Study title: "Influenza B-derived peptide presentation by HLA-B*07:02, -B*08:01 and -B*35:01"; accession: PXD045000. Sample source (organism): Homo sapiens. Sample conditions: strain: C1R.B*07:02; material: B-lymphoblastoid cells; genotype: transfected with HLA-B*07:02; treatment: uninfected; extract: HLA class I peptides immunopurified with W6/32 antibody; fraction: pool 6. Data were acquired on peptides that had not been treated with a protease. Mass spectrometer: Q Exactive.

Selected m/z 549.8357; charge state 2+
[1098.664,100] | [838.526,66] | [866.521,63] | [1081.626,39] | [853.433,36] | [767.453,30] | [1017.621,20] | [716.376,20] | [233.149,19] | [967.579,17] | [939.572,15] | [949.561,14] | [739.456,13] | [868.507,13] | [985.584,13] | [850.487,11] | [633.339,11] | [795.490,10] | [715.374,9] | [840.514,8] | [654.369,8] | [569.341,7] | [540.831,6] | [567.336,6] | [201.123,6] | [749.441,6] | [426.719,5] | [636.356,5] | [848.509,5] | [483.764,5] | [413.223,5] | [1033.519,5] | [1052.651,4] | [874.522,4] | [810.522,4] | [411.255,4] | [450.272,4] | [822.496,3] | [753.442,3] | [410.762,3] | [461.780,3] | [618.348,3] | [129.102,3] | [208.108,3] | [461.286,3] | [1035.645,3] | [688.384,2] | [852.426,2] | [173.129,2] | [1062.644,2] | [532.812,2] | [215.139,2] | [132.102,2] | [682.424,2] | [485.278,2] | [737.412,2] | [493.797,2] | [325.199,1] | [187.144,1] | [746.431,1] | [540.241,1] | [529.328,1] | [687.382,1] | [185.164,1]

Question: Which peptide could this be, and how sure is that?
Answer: KPRANSLVTL
How sure: 99%

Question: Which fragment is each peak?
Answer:
* 132.102 = y1 +L
* 233.149 = y2 +T
* 567.336 = b5
* 654.369 = b6 +S
* 767.453 = b7 +L
* 866.521 = b8 +V
* 215.139 = y2-H2O
* 636.356 = b6-H2O
* 749.441 = b7-H2O
* 848.509 = b8-H2O
* 949.561 = b9-H2O
* 739.456 = a7
* 838.526 = a8
* 540.831 = p-H2O²⁺
* 1098.664 = p
* 325.199 = int PRA

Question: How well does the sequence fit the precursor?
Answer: Calculation gives m/z 549.8351, hence an error of +1.0 ppm.

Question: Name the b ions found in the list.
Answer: b5, b6, b7 and b8.

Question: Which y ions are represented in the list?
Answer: y1 and y2.

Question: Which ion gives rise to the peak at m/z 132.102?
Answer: The ion y1 gives the peak at m/z 132.102; it corresponds to the last residue (L), charge 1+.